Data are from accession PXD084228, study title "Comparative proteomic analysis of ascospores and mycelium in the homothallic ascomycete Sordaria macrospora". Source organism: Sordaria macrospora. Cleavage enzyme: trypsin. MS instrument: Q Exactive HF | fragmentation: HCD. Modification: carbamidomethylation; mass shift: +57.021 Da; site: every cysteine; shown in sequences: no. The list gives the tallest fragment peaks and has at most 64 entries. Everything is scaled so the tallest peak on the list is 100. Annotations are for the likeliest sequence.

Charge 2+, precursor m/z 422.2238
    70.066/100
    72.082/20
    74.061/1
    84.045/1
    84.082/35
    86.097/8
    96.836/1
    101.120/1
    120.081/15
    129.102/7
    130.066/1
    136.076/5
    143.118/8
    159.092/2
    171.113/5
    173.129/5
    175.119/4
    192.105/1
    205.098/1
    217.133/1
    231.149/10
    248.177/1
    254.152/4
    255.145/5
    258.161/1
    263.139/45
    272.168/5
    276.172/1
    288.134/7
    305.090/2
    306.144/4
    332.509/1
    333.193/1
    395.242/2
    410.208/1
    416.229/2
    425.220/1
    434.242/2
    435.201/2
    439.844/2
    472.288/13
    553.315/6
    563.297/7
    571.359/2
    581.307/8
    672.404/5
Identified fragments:
263.139  y2
410.208  y3
276.172  b2
333.193  b3
434.242  b4
581.307  b5
258.161  b2-H2O
416.229  b4-H2O
563.297  b5-H2O
248.177  a2
553.315  a5
205.098  internal-FG
288.134  internal-FGT-H2O
306.144  internal-FGT
70.066  immonium P
74.061  immonium T
84.082  immonium K-NH3
120.081  immonium F
Candidate peptides:
1) KFGTFPF 90%
Modified residues: none | Mass error: +0.4 ppm | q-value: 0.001 | Precursor neutral mass: 842.433 Da | Specificity: one end was not made by the enzyme